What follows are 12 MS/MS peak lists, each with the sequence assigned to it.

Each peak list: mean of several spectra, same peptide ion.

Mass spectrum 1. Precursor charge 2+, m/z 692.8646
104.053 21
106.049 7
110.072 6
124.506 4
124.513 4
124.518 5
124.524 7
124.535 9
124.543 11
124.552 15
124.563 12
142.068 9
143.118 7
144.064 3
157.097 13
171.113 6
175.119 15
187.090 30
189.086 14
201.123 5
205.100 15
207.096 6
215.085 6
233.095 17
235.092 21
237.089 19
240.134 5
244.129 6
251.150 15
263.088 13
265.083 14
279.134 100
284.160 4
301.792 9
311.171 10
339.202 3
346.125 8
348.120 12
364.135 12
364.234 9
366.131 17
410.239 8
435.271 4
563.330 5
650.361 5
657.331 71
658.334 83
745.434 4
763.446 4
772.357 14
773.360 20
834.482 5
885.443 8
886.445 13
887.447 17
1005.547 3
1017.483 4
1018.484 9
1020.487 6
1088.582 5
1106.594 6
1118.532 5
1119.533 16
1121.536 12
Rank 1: LHLAQSLANGTPY
Conf.: 99%
Formula: C62H97N17O19
Share of listed intensity explained: 20%
Marked peaks: 279.134 y2; 251.150 b2; 364.234 b3; 435.271 b4; 563.330 b5; 650.361 b6; 763.446 b7; 834.482 b8; 1005.547 b10; 1106.594 b11; 745.434 b7-H2O; 1088.582 b11-H2O; 110.072 H immonium

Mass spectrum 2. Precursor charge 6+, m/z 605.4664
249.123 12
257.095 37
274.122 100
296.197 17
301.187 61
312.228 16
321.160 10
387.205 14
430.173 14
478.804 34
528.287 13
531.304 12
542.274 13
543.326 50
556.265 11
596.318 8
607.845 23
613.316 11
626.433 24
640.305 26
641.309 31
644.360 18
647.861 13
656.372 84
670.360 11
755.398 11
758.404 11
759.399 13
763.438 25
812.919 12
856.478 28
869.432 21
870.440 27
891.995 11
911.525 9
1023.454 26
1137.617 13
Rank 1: LC(cam)LGC(cam)MTFGEPDRGNHAWTLPEESSRPIIKR
Conf.: 90%
Formula: C156H247N47O47S3
Share of listed intensity explained: 48%
Marked peaks: 626.433 y5; 478.804 y8^2; 543.326 y9^2; 607.845 y10^2; 656.372 y11^2; 763.438 y13^2; 856.478 y14^2; 891.995 y15^2; 274.122 b2; 387.205 b3; 647.861 y11-NH3^2; 249.123 TF internal

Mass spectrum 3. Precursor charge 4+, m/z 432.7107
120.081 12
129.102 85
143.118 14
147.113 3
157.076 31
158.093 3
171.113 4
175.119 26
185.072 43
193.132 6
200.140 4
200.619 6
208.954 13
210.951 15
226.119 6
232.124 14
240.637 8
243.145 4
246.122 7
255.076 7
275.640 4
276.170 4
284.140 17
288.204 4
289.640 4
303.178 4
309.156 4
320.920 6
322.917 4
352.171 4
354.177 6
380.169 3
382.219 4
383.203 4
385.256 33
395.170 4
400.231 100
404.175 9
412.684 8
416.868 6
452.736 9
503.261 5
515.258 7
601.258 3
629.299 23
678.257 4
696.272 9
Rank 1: KGGQHSGGN(deam)FKNDPQR
Conf.: 90%
Formula: C71H110N26O25
Share of listed intensity explained: 41%
Marked peaks: 175.119 y1; 303.178 y2; 400.231 y3; 200.619 y3^2; 515.258 y4; 629.299 y5; 452.736 y7^2; 243.145 b3; 412.684 b9^2; 158.093 y1-NH3; 382.219 y3-H2O; 383.203 y3-NH3; 226.119 b3-NH3; 354.177 b4-NH3; 246.122 b5-NH3^2; 289.640 b6-NH3^2; 404.175 b9-NH3^2; 380.169 GGQH internal; 120.081 F immonium

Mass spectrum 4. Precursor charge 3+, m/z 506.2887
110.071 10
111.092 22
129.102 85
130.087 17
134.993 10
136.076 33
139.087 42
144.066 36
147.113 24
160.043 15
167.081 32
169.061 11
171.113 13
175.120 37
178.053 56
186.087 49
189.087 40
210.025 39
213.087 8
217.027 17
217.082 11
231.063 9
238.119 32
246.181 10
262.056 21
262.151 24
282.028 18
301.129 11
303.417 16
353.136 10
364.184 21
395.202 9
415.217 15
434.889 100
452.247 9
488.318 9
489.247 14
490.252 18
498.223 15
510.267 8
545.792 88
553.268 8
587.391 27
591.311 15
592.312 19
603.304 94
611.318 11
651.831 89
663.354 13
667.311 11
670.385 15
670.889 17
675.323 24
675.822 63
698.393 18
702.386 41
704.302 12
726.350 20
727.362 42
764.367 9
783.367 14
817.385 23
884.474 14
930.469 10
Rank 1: LGM(ox)DRDIIVNKVK
Conf.: 90%
Formula: C65H117N19O20S
Share of listed intensity explained: 18%
Marked peaks: 147.113 y1; 246.181 y2; 488.318 y4; 587.391 y5; 702.386 y12^2; 171.113 b2; 704.302 b6; 817.385 b7; 930.469 b8; 129.102 y1-H2O; 130.087 y1-NH3; 670.385 y12-CH4SO^2; 670.889 y12-CH4SO^2 M+1

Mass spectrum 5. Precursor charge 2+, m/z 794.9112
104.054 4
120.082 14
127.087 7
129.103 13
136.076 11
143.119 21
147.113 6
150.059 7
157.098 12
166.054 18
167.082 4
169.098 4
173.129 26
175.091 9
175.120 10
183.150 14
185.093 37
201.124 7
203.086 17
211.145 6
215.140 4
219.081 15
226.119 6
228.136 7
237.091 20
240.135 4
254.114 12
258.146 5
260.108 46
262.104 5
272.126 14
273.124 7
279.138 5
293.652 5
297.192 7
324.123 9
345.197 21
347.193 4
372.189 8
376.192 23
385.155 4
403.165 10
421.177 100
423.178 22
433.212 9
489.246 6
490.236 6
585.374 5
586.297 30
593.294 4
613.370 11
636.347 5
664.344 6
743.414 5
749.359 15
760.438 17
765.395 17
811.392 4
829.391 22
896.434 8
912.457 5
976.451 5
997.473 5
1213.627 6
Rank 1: KLNSAVFPGGQGGPLM(ox)
Conf.: 90%
Formula: C70H113N19O21S
Share of listed intensity explained: 22%
Marked peaks: 166.054 y1; 279.138 y2; 376.192 y3; 433.212 y4; 490.236 y5; 829.391 y9; 976.451 y10; 613.370 b6; 760.438 b7; 1213.627 b13; 215.140 y2-CH4SO; 765.395 y9-CH4SO; 912.457 y10-CH4SO; 743.414 b7-NH3; 585.374 a6; 104.054 M immonium; 120.082 F immonium

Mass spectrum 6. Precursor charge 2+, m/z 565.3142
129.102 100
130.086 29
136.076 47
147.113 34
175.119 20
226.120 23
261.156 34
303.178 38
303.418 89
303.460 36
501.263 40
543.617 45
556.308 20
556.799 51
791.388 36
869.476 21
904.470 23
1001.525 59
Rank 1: KPISENTVNK
Conf.: 99%
Formula: C48H84N14O17
Share of listed intensity explained: 60%
Marked peaks: 147.113 y1; 261.156 y2; 791.388 y7; 904.470 y8; 1001.525 y9; 501.263 y9^2; 869.476 b8; 129.102 y1-H2O; 130.086 y1-NH3; 556.308 p-H2O^2; 556.799 p-NH3^2

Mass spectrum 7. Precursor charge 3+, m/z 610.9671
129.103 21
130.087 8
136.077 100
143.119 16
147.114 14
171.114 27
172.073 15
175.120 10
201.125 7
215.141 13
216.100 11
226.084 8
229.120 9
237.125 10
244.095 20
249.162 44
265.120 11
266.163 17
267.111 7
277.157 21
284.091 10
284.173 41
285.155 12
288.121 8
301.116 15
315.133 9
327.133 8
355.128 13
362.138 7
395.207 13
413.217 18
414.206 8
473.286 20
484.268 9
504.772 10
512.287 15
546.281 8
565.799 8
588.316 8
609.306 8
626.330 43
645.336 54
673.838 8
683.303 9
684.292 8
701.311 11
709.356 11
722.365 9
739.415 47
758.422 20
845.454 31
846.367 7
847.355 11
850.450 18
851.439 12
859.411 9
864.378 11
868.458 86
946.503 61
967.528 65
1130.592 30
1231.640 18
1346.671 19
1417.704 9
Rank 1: LGNEADTYVELNVEHK
Conf.: 99%
Formula: C79H123N21O29
Share of listed intensity explained: 72%
Marked peaks: 147.114 y1; 284.173 y2; 413.217 y3; 512.287 y4; 626.330 y5; 739.415 y6; 868.458 y7; 967.528 y8; 484.268 y8^2; 1130.592 y9; 565.799 y9^2; 1231.640 y10; 1346.671 y11; 673.838 y11^2; 1417.704 y12; 709.356 y12^2; 859.411 y15^2; 171.114 b2; 285.155 b3; 701.311 b7; 864.378 b8; 129.103 y1-H2O; 130.087 y1-NH3; 266.163 y2-H2O; 395.207 y3-H2O; 609.306 y5-NH3; 850.450 y7-H2O; 851.439 y7-NH3; 683.303 b7-H2O; 684.292 b7-NH3; 846.367 b8-H2O; 847.355 b8-NH3; 143.119 a2; 172.073 GN internal; 201.125 VE-CO internal; 216.100 NE-CO internal; 226.084 NE-H2O internal; 229.120 VE internal; 237.125 TY-CO internal; 244.095 NE internal; 265.120 TY internal; 267.111 EH internal; 288.121 ADT internal; 301.116 GNE internal; 315.133 NEA internal; 136.077 Y immonium

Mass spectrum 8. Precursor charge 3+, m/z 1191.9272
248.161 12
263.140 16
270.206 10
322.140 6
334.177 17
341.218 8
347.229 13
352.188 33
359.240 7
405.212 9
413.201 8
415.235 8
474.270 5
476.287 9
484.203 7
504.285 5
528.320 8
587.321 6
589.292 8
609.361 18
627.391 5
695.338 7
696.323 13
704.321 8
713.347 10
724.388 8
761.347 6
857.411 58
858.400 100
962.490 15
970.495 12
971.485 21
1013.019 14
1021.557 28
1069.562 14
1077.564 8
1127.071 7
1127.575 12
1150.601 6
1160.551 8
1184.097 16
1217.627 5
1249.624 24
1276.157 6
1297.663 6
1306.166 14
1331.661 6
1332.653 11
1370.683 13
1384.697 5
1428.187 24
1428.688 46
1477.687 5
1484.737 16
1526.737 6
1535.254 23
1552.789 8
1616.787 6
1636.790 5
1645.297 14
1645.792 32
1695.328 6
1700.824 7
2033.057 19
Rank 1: LAVGYTLDELMN(deam)DITGGRTPASFEPSIDYVVTK
Conf.: 99%
Formula: C159H249N37O54S
Share of listed intensity explained: 33%
Marked peaks: 248.161 y2; 347.229 y3; 609.361 y5; 724.388 y6; 1021.557 y9; 1150.601 y10; 1297.663 y11; 1384.697 y12; 1552.789 y14; 1013.019 y19^2; 1069.562 y20^2; 1127.071 y21^2; 1428.688 y26^2; 1645.792 y30^2; 1695.328 y31^2; 341.218 b4; 504.285 b5; 962.490 b9; 1526.737 y28-H2O^2; 587.321 b6-H2O; 476.287 a5; 322.140 GYT internal; 413.201 PSID internal; 1127.575 y21^2 M+1

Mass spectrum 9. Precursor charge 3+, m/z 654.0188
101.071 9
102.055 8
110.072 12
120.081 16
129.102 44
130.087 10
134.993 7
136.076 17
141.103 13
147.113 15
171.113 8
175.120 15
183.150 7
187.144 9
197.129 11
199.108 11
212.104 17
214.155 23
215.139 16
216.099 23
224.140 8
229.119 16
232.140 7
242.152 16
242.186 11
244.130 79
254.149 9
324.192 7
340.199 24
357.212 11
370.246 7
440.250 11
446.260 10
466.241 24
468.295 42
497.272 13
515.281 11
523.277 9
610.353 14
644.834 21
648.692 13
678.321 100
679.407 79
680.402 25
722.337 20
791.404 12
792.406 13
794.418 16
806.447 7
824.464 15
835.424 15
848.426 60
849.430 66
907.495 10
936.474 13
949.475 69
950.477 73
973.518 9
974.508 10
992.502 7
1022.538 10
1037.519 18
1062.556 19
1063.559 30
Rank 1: LKQPANATVTTIEM(ox)AVEK
Conf.: 90%
Formula: C84H146N22O29S
Share of listed intensity explained: 17%
Marked peaks: 147.113 y1; 446.260 y4; 722.337 y6; 835.424 y7; 936.474 y8; 1037.519 y9; 242.186 b2; 370.246 b3; 824.464 b8; 129.102 y1-H2O; 130.087 y1-NH3; 357.212 y3-H2O; 973.518 y9-CH4SO; 806.447 b8-H2O; 101.071 Q immonium; 102.055 E immonium; 974.508 y9-CH4SO M+1

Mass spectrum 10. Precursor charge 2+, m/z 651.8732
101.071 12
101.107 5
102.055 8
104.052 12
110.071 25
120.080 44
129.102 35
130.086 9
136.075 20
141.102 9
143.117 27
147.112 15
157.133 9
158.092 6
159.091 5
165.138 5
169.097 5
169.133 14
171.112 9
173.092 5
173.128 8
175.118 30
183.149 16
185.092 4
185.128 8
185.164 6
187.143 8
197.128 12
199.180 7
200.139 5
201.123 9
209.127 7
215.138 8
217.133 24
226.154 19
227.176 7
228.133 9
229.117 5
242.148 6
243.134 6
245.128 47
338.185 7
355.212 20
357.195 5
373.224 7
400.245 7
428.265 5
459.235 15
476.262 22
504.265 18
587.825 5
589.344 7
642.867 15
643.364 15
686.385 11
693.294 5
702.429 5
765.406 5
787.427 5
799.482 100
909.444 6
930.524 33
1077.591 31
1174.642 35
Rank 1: KPFMPLLPGFR
Conf.: 99%
Formula: C64H99N15O12S
Share of listed intensity explained: 59%
Marked peaks: 175.118 y1; 476.262 y4; 589.344 y5; 702.429 y6; 799.482 y7; 400.245 y7^2; 930.524 y8; 1077.591 y9; 1174.642 y10; 587.825 y10^2; 226.154 b2; 373.224 b3; 504.265 b4; 158.092 y1-NH3; 459.235 y4-NH3; 209.127 b2-NH3; 355.212 b3-H2O; 101.107 a1; 642.867 p-H2O^2; 643.364 p-NH3^2; 199.180 LL-CO internal; 217.133 PF-CO internal; 227.176 LL internal; 245.128 PF internal; 104.052 M immonium; 120.080 F immonium

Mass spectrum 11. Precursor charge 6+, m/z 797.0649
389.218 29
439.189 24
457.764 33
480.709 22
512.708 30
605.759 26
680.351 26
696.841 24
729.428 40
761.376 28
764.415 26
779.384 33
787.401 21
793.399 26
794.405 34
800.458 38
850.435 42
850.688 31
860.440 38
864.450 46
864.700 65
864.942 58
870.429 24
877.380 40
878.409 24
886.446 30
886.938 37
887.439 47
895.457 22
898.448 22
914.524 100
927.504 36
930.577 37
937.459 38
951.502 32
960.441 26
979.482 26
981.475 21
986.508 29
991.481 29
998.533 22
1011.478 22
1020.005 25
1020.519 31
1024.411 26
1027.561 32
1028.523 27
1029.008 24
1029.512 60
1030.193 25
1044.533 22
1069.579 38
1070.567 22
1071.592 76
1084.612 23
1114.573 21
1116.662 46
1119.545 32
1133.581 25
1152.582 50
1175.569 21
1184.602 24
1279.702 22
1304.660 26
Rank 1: KPYPEM(ox)DM(ox)VSIGPTITGPHSPDEQVHIESVGHYWTLLTELLK
Conf.: 85%
Formula: C215H330N52O67S2
Share of listed intensity explained: 27%
Marked peaks: 930.577 y8; 1116.662 y9; 1279.702 y10; 951.502 y16^2; 680.351 y17^3; 1069.579 y18^2; 1133.581 y19^2; 1029.512 y27^3; 389.218 b3; 877.380 b7; 439.189 b7^2; 1024.411 b8; 512.708 b8^2; 605.759 b10^2; 886.446 y15-NH3^2; 886.938 y15-NH3^2 M+1; 887.439 y15-NH3^2 M+2

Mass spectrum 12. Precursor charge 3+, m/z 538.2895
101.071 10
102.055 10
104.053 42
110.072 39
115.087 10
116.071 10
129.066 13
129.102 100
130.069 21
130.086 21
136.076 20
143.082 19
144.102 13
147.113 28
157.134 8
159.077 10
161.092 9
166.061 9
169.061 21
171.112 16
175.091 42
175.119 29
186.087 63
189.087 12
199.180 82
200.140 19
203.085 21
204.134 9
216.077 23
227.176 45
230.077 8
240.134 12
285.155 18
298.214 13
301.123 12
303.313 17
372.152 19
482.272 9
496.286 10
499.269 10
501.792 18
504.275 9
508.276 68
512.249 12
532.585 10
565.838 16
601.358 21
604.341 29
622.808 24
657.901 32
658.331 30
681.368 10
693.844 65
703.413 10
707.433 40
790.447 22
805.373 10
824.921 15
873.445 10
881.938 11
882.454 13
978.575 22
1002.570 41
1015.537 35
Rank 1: LLAAGGDPGEAKKEEK
Conf.: 90%
Formula: C69H117N19O25
Share of listed intensity explained: 42%
Marked peaks: 147.113 y1; 1015.537 y9; 508.276 y9^2; 622.808 y12^2; 658.331 y13^2; 693.844 y14^2; 227.176 b2; 298.214 b3; 129.102 y1-H2O; 130.086 y1-NH3; 130.069 y2-NH3^2; 499.269 y9-H2O^2; 199.180 a2; 186.087 AGG internal; 230.077 GGD internal; 102.055 E immonium

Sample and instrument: Taxonomy: Escherichia coli. Method used for fragmentation: HCD.